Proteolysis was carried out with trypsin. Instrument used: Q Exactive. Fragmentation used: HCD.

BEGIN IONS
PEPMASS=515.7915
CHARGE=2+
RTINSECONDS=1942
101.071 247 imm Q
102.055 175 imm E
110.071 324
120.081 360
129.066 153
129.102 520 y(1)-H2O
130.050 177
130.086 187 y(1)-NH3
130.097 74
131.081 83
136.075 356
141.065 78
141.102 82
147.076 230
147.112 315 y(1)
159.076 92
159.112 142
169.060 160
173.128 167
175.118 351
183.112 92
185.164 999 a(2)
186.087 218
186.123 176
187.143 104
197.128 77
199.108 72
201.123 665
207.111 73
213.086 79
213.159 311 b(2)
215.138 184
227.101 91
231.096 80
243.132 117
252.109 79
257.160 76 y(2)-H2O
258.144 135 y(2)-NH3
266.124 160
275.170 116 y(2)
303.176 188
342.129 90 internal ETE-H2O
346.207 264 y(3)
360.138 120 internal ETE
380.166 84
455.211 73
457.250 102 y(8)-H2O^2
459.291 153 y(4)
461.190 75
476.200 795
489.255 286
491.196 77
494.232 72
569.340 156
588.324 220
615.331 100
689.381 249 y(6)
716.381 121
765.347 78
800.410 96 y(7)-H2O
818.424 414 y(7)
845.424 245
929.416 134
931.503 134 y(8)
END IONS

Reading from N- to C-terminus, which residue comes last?
Lysine (K)

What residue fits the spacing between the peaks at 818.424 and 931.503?
The gap amounts to 113.079; the matching residue is leucine or isoleucine (L/I) at residue mass 113.084.

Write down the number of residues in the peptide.
Length: 9 residues.

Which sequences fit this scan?
VLETEIAQK
Estimated probability: 99%

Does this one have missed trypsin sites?
None present.

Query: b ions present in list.
b2.

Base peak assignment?
That peak, m/z 185.164, is a(2): the first 2 residues (VL), charge 1+, minus CO.

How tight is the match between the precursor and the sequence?
That is an error of -2.1 ppm, since the calculated m/z is 515.7926.